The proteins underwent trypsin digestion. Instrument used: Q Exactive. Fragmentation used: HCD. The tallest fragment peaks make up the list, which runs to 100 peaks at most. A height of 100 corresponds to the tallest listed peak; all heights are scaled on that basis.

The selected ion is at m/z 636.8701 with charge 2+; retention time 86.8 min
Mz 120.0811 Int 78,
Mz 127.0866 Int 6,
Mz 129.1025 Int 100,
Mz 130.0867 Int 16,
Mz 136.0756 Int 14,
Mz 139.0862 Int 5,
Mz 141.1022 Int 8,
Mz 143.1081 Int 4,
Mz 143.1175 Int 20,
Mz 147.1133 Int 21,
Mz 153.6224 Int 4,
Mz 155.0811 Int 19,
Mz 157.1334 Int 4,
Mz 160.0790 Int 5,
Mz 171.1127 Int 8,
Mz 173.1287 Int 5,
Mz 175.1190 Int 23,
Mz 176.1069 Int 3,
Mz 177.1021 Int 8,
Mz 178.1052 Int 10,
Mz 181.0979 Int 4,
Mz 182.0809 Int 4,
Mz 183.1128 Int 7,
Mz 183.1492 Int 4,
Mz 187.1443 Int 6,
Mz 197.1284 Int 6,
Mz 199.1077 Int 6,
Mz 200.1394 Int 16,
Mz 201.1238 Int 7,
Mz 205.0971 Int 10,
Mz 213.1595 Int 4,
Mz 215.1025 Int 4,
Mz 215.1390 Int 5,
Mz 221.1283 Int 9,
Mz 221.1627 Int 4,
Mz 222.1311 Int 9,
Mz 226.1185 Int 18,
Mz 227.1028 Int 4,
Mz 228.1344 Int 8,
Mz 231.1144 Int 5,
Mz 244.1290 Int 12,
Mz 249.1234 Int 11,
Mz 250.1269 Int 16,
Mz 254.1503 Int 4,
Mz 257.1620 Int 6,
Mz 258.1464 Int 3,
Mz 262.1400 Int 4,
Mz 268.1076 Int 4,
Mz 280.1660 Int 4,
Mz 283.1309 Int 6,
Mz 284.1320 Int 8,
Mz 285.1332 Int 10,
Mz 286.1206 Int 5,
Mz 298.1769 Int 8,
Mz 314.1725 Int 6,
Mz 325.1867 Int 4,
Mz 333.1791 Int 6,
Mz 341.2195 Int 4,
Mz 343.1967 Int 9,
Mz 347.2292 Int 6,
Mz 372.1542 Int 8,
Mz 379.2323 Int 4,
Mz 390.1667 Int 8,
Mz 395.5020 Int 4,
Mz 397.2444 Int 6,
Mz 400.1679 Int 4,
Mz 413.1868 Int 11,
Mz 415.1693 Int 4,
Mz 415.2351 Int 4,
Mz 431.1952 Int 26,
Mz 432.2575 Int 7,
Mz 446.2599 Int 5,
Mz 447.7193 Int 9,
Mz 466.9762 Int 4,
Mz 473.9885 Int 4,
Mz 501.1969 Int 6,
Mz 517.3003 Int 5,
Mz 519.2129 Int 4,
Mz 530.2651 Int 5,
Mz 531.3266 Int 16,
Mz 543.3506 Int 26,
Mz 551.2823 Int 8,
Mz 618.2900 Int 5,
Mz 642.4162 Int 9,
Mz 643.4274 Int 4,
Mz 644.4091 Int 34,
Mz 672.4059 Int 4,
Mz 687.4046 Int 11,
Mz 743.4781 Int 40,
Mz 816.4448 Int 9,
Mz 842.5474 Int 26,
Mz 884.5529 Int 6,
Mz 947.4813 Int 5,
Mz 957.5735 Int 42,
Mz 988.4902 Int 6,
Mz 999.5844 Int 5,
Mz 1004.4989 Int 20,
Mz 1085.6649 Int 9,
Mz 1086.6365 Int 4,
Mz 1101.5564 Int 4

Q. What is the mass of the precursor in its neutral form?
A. In daltons, 1271.726, from (m/z − 1.00728) × 2.

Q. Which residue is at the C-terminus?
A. That is arginine (R).

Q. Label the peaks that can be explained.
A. 175.12 y1 +R; 432.26 y4 +SAV; 531.33 y5 +V; 644.41 y6 +I; 743.48 y7 +V; 842.55 y8 +V; 431.20 b3 +[+42.0106]-MKE; 530.27 b4 +V; 257.16 y2-NH3; 415.24 y4-NH3; 413.19 b3-H2O

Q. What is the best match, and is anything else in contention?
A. [+42.0106]-MKEVVIVSAVR - fairly confident

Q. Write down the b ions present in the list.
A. b3 and b4.

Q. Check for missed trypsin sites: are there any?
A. Yes; the enzyme missed 1, after K2.